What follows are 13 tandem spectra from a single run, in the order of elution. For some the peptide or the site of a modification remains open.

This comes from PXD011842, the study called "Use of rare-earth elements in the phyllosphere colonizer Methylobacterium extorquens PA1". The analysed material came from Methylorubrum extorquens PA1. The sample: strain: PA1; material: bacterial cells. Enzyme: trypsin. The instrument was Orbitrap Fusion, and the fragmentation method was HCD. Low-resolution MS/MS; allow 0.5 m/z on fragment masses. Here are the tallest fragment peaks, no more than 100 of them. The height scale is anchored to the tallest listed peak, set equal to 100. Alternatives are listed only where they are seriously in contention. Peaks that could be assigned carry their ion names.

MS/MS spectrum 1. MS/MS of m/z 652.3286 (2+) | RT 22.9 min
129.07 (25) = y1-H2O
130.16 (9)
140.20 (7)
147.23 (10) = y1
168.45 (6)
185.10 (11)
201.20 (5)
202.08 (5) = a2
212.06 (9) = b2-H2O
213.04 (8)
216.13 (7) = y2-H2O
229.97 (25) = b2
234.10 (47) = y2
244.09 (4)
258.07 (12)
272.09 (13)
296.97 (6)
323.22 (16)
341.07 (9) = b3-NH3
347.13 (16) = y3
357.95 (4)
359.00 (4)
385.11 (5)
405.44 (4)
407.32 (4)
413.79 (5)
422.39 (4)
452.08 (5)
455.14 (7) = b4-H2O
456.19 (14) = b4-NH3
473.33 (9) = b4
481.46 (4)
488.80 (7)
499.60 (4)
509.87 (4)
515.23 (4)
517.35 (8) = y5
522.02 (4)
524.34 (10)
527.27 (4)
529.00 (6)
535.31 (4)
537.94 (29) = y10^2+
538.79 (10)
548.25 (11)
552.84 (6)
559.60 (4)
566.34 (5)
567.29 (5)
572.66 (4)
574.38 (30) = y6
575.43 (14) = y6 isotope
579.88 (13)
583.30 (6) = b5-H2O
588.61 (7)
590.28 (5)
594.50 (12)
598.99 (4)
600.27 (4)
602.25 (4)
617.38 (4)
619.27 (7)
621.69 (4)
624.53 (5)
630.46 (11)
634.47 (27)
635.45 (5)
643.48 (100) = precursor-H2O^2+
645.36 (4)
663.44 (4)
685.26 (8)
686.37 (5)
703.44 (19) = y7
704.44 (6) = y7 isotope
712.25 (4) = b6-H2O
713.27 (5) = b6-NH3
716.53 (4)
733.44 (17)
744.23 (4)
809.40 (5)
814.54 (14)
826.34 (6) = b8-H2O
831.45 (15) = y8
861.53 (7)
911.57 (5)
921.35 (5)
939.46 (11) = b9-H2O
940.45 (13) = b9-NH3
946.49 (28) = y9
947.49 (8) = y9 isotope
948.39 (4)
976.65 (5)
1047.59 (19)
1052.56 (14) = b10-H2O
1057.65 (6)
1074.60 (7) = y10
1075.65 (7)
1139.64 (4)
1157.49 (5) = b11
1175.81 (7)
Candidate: QTQN(deam)QEGGIISK, probability 98%
Bond coverage: 9 of 11
Source protein: Large ribosomal subunit protein uL24 (rplX, A9W4S9)
Residues: 49-60
Order not shown by the fragments: Q1-T2, G8-I9

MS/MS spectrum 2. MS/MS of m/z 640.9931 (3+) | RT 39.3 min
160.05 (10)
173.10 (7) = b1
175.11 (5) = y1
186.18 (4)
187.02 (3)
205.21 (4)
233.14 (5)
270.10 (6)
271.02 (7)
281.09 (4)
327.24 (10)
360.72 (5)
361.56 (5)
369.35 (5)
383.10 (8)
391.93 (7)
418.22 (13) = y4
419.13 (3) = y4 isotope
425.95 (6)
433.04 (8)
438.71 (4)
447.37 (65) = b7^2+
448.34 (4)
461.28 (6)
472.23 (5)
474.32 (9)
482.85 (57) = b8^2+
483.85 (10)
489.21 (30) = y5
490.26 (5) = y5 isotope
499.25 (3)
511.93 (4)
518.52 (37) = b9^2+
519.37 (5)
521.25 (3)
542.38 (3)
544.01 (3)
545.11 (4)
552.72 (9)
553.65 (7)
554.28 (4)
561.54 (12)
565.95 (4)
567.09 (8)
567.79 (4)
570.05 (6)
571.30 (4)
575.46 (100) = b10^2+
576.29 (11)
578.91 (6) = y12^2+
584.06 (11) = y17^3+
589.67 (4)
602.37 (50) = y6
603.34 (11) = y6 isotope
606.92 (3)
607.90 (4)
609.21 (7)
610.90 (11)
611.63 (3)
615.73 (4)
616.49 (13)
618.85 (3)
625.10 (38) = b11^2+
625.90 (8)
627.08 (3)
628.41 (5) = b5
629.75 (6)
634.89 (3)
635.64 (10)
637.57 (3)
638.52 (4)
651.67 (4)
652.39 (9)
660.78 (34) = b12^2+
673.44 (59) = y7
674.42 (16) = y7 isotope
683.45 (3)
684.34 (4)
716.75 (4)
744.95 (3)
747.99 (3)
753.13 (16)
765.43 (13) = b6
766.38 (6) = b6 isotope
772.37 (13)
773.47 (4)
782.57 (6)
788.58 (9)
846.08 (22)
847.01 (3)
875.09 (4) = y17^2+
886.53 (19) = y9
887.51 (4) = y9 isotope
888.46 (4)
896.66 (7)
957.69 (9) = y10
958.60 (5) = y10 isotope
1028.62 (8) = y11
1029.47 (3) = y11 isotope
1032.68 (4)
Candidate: (carb)-EALRDHQAANVALAGGER, probability 65%

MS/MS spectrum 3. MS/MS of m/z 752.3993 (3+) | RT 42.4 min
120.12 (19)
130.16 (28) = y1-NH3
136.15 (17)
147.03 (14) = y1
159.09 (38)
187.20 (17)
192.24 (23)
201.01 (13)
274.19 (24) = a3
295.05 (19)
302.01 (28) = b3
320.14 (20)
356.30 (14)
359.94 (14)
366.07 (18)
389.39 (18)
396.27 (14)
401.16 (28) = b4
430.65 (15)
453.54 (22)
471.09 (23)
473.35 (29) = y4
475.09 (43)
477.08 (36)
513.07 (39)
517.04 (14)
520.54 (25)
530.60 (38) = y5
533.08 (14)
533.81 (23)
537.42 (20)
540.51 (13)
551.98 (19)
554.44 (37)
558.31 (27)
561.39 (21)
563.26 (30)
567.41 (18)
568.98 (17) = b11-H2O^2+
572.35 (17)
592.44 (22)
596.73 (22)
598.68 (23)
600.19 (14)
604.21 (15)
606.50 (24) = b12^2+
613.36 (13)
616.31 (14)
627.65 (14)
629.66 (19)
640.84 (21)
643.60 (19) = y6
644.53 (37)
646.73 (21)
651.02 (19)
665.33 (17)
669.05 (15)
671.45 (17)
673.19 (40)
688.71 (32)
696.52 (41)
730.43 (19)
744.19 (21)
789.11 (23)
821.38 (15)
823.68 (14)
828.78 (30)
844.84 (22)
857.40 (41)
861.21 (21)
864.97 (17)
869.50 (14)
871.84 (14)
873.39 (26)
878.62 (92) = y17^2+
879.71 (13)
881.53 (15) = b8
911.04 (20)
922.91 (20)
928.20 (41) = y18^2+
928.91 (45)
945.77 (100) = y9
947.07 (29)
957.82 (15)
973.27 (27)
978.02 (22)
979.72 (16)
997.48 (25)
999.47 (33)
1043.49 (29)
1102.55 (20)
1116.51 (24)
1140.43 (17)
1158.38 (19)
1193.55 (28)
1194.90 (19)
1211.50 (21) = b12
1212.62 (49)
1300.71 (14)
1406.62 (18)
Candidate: AVMVVHN(deam)ETATGVTSNIGAVRK, probability 65%

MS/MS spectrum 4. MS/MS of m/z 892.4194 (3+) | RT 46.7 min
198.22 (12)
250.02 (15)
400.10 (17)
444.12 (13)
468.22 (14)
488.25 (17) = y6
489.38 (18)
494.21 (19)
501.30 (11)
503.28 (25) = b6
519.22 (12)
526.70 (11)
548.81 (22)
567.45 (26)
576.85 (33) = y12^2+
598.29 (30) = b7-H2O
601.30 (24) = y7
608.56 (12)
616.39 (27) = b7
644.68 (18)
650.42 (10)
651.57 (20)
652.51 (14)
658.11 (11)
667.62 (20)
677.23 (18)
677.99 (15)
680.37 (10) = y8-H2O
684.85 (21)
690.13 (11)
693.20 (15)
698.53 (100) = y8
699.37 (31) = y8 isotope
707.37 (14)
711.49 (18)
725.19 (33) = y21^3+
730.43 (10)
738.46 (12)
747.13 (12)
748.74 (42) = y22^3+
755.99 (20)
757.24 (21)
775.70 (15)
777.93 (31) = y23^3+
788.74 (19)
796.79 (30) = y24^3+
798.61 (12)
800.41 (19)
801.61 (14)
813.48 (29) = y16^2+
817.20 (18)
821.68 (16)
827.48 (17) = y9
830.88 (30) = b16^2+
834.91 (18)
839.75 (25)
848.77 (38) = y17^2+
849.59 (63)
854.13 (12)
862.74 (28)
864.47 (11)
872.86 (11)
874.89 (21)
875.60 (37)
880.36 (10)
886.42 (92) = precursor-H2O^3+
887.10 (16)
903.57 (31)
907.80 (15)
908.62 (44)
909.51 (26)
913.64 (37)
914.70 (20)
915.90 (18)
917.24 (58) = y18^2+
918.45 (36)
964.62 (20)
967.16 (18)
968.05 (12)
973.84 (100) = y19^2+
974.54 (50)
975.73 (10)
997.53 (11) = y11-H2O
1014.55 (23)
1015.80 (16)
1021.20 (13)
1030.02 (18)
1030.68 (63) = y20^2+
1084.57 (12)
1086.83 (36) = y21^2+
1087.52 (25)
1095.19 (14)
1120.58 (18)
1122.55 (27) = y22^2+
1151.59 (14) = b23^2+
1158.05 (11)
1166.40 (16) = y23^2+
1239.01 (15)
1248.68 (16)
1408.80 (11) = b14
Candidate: DGDGSALIIHANEDDHTSQ(deam)PIGGAGAR, probability 50%; DGDGSALIIHAN(deam)EDDHTSQPIGGAGAR, probability 35%; DGDGSALIIHANEDDHTSQPIGGAGAR as its M+1 isotope, probability 10%

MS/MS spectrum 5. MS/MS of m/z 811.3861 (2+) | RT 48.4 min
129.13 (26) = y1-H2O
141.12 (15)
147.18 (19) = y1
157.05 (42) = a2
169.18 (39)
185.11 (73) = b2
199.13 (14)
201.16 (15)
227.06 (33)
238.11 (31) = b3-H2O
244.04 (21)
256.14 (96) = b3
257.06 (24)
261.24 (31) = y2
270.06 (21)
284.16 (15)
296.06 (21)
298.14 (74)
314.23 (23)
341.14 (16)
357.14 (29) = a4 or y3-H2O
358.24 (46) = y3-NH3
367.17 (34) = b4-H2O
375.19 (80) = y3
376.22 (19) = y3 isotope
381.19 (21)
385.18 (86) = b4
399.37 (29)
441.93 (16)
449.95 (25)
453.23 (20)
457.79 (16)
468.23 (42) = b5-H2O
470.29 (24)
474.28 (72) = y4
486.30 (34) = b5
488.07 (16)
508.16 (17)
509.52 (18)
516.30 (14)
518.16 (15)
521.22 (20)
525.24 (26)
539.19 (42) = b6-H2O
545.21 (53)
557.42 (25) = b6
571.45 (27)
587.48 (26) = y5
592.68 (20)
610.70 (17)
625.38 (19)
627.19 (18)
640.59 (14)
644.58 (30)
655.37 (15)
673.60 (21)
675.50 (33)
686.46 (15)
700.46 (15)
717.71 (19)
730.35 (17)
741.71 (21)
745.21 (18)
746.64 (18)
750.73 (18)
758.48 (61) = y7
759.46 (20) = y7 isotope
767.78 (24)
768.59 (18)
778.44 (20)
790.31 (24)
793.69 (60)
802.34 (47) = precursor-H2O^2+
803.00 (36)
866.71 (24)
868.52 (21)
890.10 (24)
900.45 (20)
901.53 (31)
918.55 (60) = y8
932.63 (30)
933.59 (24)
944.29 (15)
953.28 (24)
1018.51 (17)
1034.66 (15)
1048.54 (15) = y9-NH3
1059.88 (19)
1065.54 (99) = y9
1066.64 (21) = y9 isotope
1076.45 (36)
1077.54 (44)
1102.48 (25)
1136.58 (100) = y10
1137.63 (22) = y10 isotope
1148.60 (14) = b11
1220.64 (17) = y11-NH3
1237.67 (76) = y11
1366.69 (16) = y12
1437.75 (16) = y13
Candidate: SPAETAFC(cam)NGLVNNK, probability 99%
Bond coverage: 12 of 14
Source protein: 5,6,7,8-tetrahydromethanopterin hydro-lyase (Mchl_2169, B7KXE2)
Residues: 32-46
Order not shown by the fragments: S1-P2, N9-G10

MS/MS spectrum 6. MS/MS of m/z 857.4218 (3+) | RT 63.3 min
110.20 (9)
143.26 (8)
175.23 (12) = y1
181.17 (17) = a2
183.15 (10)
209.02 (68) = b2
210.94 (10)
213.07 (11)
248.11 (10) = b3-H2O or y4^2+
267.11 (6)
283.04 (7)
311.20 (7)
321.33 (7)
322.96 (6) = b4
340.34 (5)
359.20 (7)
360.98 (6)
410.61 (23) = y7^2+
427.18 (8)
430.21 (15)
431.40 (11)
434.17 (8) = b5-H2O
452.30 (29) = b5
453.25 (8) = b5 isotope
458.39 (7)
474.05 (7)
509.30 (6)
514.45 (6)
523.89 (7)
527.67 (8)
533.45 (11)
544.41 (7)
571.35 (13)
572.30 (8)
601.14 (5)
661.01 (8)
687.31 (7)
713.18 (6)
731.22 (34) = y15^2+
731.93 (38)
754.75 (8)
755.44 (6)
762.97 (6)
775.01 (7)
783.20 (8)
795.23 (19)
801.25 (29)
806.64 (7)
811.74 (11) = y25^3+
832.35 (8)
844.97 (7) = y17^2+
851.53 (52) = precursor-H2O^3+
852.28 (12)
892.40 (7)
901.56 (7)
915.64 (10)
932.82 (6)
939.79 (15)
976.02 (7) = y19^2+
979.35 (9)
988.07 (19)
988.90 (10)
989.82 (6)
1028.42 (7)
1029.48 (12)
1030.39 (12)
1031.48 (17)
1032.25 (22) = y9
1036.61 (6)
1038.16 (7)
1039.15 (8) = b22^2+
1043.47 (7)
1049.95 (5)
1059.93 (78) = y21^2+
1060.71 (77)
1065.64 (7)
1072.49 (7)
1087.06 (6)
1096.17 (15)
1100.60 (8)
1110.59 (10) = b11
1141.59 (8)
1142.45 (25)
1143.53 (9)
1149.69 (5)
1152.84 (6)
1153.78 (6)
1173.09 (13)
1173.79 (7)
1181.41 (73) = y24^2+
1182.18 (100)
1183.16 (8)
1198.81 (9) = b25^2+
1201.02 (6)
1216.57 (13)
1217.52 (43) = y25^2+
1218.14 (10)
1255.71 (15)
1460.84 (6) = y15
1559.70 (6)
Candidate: HAGGEPAN(deam)FLDVGGGASPDRVATAFR, probability 65%; HAGGEPANFLDVGGGASPDRVATAFR as its M+1 isotope, probability 15%
Deamidation and a 13C precursor both add about 1 Da.

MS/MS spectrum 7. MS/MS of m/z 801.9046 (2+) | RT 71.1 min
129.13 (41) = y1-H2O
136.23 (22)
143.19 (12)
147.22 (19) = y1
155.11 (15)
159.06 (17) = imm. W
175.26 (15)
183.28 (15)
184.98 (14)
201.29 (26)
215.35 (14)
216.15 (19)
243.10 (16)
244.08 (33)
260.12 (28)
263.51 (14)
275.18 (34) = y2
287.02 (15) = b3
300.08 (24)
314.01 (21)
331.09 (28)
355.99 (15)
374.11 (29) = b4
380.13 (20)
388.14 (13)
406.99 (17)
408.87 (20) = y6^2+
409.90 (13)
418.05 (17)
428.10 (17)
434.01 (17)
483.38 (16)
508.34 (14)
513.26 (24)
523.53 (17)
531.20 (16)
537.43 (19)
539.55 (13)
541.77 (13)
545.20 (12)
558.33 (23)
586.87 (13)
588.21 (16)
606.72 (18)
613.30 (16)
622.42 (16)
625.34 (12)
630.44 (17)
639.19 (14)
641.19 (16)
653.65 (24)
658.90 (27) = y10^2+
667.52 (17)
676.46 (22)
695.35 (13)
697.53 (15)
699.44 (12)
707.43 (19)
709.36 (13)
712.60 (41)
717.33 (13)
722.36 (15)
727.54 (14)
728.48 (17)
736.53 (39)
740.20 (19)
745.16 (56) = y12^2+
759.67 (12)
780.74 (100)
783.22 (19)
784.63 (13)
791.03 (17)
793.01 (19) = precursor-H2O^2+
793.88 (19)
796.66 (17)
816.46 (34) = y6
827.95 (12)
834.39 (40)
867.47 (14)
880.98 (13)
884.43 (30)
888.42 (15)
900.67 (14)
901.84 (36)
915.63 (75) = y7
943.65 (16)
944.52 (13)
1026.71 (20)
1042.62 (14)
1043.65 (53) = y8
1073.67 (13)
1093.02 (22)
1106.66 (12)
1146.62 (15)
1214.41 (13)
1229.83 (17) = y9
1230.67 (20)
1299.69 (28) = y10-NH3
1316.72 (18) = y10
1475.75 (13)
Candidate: (carb)-AGDSWQVNQWLKK, probability 90%
Bond coverage: 8 of 12
Source protein: 2,3,4,5-tetrahydropyridine-2,6-dicarboxylate N-succinyltransferase (dapD, A9W317)
Residues: 50-62
Order not shown by the fragments: G2-D3, N8-L11

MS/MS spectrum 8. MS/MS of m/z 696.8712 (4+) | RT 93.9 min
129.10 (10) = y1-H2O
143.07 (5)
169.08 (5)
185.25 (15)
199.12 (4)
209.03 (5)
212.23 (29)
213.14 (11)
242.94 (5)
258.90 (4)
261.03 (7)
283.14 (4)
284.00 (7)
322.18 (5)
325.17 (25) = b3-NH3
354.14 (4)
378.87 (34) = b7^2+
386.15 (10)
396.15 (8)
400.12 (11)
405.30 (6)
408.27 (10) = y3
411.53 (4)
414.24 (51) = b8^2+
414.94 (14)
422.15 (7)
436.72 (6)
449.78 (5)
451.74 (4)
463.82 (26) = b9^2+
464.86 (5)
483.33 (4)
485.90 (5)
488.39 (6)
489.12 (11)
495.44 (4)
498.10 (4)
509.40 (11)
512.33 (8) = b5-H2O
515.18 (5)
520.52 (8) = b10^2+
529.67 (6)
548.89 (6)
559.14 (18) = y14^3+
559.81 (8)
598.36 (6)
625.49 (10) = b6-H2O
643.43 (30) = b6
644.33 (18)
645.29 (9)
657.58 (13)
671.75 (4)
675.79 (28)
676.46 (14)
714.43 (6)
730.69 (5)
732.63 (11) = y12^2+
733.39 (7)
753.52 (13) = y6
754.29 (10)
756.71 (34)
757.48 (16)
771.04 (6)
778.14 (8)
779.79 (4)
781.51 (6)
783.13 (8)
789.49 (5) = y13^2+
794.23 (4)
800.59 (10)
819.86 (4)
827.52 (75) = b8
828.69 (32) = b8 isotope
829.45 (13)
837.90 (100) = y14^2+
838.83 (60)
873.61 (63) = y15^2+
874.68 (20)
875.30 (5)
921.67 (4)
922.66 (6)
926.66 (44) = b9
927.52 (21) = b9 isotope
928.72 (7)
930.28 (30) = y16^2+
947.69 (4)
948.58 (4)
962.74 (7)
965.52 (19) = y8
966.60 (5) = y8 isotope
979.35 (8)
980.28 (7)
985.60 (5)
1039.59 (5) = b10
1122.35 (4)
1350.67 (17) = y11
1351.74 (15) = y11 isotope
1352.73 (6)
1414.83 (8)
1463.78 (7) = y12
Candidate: HGFTSLLAVIAPNLPC(cam)KPN(deam)TLMFNK, probability 90%
Bond coverage: 12 of 24
Source protein: 5,6,7,8-tetrahydromethanopterin hydro-lyase (Mchl_2169, B7KXE2)
Residues: 47-71
Order not shown by the fragments: H1-L6, P15-K17, P18-N19, T20-M22, F23-K25

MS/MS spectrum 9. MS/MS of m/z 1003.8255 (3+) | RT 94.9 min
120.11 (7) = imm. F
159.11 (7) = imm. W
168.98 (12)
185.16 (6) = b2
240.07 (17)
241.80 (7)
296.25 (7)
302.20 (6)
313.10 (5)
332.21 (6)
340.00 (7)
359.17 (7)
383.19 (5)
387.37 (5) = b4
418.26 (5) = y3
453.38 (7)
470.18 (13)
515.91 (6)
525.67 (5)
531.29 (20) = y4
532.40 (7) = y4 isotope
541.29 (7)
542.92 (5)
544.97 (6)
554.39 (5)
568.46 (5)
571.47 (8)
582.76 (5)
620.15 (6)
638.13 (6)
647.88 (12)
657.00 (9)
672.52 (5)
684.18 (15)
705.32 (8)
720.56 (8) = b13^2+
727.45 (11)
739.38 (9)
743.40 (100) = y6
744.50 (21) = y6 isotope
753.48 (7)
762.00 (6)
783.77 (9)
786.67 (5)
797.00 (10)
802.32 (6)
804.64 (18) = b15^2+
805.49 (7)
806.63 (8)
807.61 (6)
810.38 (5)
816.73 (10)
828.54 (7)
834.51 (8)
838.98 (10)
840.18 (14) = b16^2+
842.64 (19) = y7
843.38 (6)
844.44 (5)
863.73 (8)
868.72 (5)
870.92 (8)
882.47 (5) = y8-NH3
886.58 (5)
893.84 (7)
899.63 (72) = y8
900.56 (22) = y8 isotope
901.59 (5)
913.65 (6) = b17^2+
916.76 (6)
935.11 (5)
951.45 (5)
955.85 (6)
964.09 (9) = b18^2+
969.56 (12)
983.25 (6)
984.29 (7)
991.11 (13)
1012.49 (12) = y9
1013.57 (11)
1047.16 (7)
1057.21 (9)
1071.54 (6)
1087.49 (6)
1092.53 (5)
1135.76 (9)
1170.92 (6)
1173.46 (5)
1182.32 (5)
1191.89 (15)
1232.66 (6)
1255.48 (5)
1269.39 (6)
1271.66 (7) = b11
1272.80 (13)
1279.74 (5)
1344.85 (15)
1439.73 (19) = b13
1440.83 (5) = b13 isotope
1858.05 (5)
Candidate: LAAMEAMWHTEPAPAAFTAIGVPDLENR, probability 90%; LAAMEAMWHTEPAPAAFTAVGIPDLENR, probability 10%
The evidence is split between these peptides.
Bond coverage: 14 of 27
Source protein: Cytochrome d terminal oxidase, subunit I (cydA, A0A2N9AVD9)
Residues: 255-282
Order not shown by the fragments: L1-A2, A3-M4, E5-E11, P12-A13, P14-A15, P23-D24, E26-R28

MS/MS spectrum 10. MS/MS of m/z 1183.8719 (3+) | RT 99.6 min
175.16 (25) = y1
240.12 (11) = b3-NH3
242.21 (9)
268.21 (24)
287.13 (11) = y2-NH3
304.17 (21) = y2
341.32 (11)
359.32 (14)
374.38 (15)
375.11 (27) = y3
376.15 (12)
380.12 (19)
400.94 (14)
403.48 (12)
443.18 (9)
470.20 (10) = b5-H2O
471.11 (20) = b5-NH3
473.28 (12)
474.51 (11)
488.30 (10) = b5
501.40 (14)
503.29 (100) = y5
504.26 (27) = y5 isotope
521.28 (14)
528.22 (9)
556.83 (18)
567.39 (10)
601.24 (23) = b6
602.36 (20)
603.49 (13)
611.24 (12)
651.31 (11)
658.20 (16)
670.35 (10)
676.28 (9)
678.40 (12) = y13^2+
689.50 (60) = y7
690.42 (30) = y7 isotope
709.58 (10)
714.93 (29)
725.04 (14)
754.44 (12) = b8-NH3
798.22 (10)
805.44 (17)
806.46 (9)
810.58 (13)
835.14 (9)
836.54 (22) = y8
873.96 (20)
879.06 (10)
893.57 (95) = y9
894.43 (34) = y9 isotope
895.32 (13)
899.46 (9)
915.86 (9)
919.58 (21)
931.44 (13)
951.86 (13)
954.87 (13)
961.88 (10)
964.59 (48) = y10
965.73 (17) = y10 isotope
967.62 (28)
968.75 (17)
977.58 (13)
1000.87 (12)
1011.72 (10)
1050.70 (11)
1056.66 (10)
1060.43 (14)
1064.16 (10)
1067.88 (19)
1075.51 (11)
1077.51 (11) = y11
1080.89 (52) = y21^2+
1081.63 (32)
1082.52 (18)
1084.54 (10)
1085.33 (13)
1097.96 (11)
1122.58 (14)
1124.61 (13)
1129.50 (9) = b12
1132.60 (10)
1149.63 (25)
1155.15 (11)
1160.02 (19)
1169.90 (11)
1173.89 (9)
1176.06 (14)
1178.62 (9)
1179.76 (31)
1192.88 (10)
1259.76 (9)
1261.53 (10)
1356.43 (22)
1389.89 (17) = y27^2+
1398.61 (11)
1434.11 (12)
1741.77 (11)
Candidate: QAGC(cam)ALIGGETAEMPGLYDGSDYDLAGFSVGAAER as its M+1 isotope, probability 85%
Bond coverage: 15 of 34
Source protein: Phosphoribosylformylglycinamidine cyclo-ligase (purM, A0AAX3WL74)
Residues: 135-169
Order not shown by the fragments: Q1-A5, I7-G8, G9-A12, E13-M14, P15-D22, Y23-D24, S29-V30, G31-A32

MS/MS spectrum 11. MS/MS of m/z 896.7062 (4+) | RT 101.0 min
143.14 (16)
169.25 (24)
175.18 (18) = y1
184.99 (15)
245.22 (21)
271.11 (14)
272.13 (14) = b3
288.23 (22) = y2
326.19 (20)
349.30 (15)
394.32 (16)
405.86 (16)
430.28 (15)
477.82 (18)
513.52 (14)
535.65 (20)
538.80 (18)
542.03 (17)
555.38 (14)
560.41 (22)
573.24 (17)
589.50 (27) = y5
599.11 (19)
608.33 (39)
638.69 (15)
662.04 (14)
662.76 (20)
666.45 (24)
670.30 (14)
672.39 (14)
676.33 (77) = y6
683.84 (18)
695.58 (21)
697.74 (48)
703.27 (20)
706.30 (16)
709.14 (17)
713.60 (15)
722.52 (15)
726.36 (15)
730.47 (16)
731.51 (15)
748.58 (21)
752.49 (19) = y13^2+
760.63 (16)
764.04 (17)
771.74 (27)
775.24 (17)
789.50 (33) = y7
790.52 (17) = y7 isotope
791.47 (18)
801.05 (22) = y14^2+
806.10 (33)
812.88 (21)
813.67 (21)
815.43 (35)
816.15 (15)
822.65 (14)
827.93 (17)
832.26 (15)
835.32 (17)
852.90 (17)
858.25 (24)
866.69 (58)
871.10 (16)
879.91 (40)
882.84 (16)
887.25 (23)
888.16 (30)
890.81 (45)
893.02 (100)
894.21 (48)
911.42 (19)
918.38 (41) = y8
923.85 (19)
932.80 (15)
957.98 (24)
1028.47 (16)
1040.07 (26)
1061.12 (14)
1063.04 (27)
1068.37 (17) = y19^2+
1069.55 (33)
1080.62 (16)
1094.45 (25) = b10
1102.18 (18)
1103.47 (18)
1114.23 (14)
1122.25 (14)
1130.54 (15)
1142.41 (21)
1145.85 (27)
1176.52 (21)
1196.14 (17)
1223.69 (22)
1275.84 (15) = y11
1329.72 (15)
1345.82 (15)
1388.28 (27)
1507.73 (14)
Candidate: LSAHFSAC(cam)GYVPASPPVLQPVEPFLELSGEDIR as its M+1 isotope, probability 90%
Bond coverage: 12 of 32
Order not shown by the fragments: L1-A3, H4-Y10, V11-S14, P15-Q19, V21-E22, P23-L25, G29-D31

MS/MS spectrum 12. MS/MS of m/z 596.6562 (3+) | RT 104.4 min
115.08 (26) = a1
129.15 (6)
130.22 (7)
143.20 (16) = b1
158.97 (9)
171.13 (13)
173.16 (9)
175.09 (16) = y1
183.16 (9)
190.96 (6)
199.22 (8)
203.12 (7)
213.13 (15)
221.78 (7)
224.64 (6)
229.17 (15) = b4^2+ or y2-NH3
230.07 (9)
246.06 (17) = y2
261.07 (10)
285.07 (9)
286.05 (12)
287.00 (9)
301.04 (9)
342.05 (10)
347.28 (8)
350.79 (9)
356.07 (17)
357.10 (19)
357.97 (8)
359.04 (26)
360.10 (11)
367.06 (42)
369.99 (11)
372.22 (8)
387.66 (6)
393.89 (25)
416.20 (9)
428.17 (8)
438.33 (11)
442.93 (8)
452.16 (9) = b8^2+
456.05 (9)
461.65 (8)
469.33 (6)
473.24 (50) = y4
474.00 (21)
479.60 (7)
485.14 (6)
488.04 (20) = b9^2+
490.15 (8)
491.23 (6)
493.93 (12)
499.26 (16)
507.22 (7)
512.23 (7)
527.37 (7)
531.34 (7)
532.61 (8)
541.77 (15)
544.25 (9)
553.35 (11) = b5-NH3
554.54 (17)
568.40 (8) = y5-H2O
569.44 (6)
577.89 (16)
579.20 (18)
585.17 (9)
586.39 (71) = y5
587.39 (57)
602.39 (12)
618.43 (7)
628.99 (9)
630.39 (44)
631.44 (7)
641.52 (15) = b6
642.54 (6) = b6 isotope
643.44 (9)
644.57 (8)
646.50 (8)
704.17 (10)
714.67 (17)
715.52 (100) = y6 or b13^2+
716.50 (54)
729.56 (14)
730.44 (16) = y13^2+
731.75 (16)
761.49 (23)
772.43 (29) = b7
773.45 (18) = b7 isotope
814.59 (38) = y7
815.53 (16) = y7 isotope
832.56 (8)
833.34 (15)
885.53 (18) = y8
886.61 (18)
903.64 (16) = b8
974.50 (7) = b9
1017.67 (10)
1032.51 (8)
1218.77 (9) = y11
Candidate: (carb)-VADKLAMMAVEINIAR, probability 65%; VADK(carb)LAMMAVEINIAR, probability 20%
The fragments leave the site open.

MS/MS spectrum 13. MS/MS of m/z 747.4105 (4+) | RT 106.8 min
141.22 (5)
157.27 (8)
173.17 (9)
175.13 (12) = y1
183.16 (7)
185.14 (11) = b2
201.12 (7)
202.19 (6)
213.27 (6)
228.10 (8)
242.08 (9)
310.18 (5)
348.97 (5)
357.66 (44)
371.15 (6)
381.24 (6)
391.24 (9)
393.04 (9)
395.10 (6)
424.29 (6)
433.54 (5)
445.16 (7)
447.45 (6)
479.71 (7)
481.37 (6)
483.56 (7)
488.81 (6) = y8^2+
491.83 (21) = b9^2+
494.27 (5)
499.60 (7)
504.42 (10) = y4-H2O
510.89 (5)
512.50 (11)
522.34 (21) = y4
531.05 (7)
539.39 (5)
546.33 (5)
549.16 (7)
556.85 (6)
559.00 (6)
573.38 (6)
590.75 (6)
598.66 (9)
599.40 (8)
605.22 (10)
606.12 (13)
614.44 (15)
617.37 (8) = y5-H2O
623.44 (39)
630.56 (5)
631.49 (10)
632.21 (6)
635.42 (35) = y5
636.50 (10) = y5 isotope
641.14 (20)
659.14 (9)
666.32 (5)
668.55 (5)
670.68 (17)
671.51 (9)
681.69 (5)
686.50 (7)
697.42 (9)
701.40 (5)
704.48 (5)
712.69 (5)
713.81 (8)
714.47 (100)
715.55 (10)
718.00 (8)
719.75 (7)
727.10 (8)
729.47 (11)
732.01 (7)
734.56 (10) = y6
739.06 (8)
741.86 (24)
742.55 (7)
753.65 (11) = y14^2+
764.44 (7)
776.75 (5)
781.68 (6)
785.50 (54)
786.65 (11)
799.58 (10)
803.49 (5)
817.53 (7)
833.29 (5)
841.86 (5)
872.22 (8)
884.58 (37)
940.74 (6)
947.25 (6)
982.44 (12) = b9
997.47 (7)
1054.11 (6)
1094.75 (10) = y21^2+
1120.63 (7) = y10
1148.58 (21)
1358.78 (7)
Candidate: ALQTQQQLAVQALSIANSGSQNVLSLFR as its M+1 isotope, probability 90%
Bond coverage: 10 of 27
Source protein: Flagellin (TK0001_5657, A0A2N9AY27)
Residues: 558-585
Order not shown by the fragments: A1-L2, Q3-Q7, L8-A9, V10-S14, I15-S18, G19-S20, Q21-N22, S25-F27